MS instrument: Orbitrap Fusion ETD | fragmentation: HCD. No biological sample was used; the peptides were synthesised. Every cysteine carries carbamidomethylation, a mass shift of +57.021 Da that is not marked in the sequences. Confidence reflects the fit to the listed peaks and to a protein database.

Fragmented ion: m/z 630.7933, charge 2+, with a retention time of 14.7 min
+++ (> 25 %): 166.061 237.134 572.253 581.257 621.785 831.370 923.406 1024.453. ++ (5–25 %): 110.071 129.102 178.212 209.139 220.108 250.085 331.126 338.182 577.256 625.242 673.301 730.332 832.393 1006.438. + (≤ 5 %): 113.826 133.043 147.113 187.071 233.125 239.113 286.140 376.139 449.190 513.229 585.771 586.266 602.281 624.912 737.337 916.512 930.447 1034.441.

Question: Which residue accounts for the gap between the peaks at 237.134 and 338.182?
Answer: With a residue mass of 101.048, threonine (T) matches the gap of 101.048.

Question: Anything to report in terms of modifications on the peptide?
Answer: No modification to report.

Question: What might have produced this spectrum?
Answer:
#1 VHTGERPYACA: almost certain, 99%

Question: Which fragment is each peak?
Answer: 110.071 [immonium H]; 133.043 [immonium C(cam)]; 187.071 [internal-GE]; 209.139 [a2]; 237.134 [b2]; 239.113 [internal-HT]; 250.085 [y2]; 338.182 [b3]; 572.253 [y10-H2O^2]; 577.256 [b10-H2O^2]; 586.266 [b10^2]; 621.785 [precursor-H2O^2]; 737.337 [y6]; 923.406 [y8]; 1006.438 [y9-H2O]; 1024.453 [y9]